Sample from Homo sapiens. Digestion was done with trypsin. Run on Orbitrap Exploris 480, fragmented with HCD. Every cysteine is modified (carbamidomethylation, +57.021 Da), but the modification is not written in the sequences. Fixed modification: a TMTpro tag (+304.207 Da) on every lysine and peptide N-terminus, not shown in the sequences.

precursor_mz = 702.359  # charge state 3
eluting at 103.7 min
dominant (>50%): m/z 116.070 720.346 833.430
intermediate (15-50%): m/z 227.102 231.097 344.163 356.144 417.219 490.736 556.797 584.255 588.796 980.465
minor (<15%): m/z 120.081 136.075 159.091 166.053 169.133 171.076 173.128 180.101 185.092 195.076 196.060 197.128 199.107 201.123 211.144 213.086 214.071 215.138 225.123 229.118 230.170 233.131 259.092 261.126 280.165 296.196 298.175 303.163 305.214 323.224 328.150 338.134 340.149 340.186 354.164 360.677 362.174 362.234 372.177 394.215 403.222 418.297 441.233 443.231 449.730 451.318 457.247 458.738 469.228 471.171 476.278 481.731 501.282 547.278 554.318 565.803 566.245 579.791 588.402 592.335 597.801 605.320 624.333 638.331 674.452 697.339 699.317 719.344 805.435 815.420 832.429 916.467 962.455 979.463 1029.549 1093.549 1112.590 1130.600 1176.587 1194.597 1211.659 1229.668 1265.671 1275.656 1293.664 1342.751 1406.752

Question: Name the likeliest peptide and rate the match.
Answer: GNEDIM[+15.9949]ITVIPEEIDP - 99%

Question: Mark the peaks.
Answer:
116.070: y1
173.128: internal-TV-CO
197.128: internal-IT-H2O
199.107: internal-PE-CO
201.123: internal-TV
211.144: internal-IP
213.086: y2-H2O
215.138: internal-IT
227.102: internal-PE
229.118: internal-DI
231.097: y2
233.131: internal-IM[+15.9949]-CO
259.092: internal-EE
261.126: internal-IM[+15.9949]
305.214: intact tag
338.134: internal-PEE-H2O
340.186: internal-IPE
344.163: internal-M[+15.9949]IT-H2O
354.164: internal-EEI-H2O
356.144: internal-PEE
362.174: internal-M[+15.9949]IT
362.234: b1
372.177: internal-EEI
469.228: internal-IPEE
476.278: b2
584.255: y5-H2O
605.320: b3
699.317: y6
720.346: b4
805.435: a5
815.420: b5-H2O
833.430: b5
916.467: b6-CH4SO
962.455: b6-H2O
980.465: b6
1029.549: b7-CH4SO
1093.549: b7
1130.600: b8-CH4SO
1176.587: b8-H2O
1194.597: b8
1229.668: b9-CH4SO
1265.671: a9
1275.656: b9-H2O
1293.664: b9
1342.751: b10-CH4SO
1406.752: b10

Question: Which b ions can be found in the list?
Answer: b1, b2, b3, b4, b5, b6, b7, b8, b9 and b10.

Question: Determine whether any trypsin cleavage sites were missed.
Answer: None.

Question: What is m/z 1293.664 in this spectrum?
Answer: The peak at m/z 1293.664 is the ion b9, which here means the first 9 residues (GNEDIMITV), charge 1+.

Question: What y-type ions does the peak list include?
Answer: y1, y2 and y6.